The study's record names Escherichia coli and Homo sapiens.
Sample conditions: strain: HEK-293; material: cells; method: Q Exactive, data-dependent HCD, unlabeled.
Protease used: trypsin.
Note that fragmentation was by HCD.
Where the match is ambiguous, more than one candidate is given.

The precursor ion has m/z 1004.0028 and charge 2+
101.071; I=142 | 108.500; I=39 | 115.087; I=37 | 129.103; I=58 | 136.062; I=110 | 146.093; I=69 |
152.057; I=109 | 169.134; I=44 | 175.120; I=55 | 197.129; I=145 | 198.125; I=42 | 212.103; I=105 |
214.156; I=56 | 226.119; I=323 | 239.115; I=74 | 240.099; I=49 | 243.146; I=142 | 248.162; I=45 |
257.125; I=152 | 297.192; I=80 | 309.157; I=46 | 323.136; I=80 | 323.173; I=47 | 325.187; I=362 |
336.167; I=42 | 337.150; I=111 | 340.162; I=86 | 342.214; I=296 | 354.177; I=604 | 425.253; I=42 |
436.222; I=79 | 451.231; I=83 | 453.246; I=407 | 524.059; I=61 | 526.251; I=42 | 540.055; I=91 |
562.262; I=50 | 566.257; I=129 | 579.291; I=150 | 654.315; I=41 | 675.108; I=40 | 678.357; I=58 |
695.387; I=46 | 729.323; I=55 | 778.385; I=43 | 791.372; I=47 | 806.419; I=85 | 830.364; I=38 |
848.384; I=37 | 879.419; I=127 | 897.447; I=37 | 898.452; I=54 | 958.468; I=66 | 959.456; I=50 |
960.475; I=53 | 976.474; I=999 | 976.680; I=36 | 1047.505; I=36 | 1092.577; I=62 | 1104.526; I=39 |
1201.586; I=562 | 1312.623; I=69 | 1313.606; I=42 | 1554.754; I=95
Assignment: (+26.02)-IGQQPQQPGAPPQQDYTK (prob. 0.90)
Modifications: an acetaldehyde adduct on the N-terminus | Error: +2.6 ppm | Matched intensity: 70% | Cleavages seen: 12 of 17 | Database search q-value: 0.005 | Precursor neutral mass: 2005.991 Da
Labelled peaks: [(976.474, "y8"), (354.177, "int(QQP)"), (1201.586, "y11"), (453.246, "b4"), (325.187, "b3"), (226.119, "int(QP)"), (257.125, "int(QQ)"), (579.291, "int(PQQPGA)"), (197.129, "b2"), (101.071, "immonium Q"), (566.257, "int(PPQQD)"), (879.419, "y7"), (1554.754, "y14"), (806.419, "b7"), (451.231, "int(PQQP)"), (297.192, "a3"), (436.222, "b4-17"), (1312.623, "y12-17"), (958.468, "y8-18"), (129.103, "y1-18"), (678.357, "b6"), (729.323, "int(PPQQDY)"), (959.456, "y8-17"), (323.173, "int(PPQ)"), (248.162, "y2"), (169.134, "a2"), (198.125, "int(QP-28)"), (425.253, "a4"), (526.251, "y4"), (654.315, "y5"), (1104.526, "y10"), (1047.505, "y9")]